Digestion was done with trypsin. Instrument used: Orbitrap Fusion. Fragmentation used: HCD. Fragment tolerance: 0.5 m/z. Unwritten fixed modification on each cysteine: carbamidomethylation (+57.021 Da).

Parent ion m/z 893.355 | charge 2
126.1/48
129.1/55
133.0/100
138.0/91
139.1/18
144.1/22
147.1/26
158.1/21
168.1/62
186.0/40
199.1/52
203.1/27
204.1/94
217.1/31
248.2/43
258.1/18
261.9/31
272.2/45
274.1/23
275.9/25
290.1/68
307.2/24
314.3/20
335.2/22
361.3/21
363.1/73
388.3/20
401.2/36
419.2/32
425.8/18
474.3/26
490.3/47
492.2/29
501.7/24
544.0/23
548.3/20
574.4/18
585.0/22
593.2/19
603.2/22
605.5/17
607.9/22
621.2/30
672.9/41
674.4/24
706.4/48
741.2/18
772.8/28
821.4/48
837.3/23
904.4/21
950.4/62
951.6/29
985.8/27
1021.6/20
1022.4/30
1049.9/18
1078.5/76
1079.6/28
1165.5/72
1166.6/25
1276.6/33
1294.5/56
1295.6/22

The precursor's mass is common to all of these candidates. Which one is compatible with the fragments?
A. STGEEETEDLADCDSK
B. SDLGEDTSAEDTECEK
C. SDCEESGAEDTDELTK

It is C, SDCEESGAEDTDELTK. How many b and y ions does each candidate match? 2 for A, 5 for B and 16 for C.

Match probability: 0.99
Peak assignments: y10 (1078.5); b3 (363.1); y11 (1165.5); y8 (950.4); y12 (1294.5); y1-H2O (129.1); y6 (706.4); y7 (821.4); y4 (490.3); y2 (248.2); b5 (621.2); b4 (492.2); y8 M+1 (951.6); y10 M+1 (1079.6); b2 (203.1); y1 (147.1); y11 M+1 (1166.6); y12 M+1 (1295.6); a3 (335.2); b5-H2O (603.2); y3 (361.3); y9 (1021.6); a5 (593.2); y11-H2O++ (574.4)